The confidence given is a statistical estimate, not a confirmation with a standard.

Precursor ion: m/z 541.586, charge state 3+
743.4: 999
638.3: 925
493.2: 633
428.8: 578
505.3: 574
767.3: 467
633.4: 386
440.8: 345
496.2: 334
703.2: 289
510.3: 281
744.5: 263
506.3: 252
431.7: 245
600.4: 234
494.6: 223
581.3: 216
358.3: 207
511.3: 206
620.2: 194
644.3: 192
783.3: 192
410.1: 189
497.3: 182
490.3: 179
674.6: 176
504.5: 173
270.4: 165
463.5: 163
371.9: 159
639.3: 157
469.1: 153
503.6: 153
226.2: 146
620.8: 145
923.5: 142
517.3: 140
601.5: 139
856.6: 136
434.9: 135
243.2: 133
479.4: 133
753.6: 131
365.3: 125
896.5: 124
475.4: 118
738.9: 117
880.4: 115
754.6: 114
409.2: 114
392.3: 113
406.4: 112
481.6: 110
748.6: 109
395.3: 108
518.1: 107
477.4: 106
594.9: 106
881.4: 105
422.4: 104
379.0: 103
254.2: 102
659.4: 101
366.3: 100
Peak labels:
  365.3 y3 +M[Oxidation]AK
  581.3 y5 +SE
  638.3 y6 +G
  767.3 y7 +E
  880.4 y8 +L
  440.8 y8 2+
  490.3 y9 2+ +V
  644.3 b6
  856.6 b8 +VL
  428.8 b8 2+
  493.2 b9 2+ +E
  738.9 b14 2+
  743.4 b7 or y14 2+
  639.3 y6 M+1
Best candidate: HSYQAGVLEGSEM[Oxidation]AK
Estimated confidence: 99%
Formula: C68H107N19O25S | Theoretical neutral mass: 1621.7406 Da | Intensity explained: 38% | Cleavages seen: 7 of 14 | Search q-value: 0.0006 | Protein: Poly(3-hydroxyalkanoate) polymerase 1 (phaA, Q88D25) | Position in protein: 350-364 | Protein's organism: Pseudomonas putida | Order not fixed by the main ion series: H1-G6, S11-E12, M13-A14

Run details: The sample analysed here came from Pseudomonas putida KT2440. Experimental condition: strain: KT2440; material: PHA granules; medium: M63 nitrogen-limited minimal medium with 15 mM sodium octanoate; time: 24 hours; extract: sucrose gradient granule isolation. enzyme=trypsin. Acquired on LTQ Orbitrap Velos with CID. Expect fragment mass errors of up to 0.5 m/z.